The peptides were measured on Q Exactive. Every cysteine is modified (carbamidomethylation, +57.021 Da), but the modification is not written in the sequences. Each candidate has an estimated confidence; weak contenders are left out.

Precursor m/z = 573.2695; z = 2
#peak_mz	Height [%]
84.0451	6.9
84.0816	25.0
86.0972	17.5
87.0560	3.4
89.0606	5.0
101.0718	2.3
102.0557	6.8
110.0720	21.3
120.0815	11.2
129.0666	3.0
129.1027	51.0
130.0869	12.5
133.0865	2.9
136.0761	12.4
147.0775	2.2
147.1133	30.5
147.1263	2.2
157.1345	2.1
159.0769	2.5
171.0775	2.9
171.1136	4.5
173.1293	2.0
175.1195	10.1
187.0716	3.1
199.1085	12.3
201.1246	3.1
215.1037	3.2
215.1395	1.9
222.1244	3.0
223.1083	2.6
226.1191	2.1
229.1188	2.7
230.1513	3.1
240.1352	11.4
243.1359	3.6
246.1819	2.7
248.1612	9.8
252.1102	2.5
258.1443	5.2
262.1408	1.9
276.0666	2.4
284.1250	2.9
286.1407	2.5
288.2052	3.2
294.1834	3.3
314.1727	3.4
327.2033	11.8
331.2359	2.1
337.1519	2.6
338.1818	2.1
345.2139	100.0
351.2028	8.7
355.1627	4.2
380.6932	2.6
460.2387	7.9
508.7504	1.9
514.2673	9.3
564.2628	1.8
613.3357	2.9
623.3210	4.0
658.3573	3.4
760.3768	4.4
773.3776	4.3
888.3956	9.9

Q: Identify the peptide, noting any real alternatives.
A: EKDCVYGFK (near certain)

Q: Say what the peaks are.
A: 84.05 = E-H2O immonium; 84.08 = K-NH3 immonium; 102.06 = a1; 120.08 = F immonium; 129.10 = y1-H2O; 130.09 = y1-NH3; 136.08 = Y immonium; 147.11 = y1; 230.15 = a2; 240.14 = b2-H2O; 258.14 = b2; 294.18 = y2; 351.20 = y3; 355.16 = b3-H2O; 508.75 = y8(2+); 514.27 = y4; 564.26 = p-H2O(2+); 613.34 = y5; 773.38 = y6; 888.40 = y7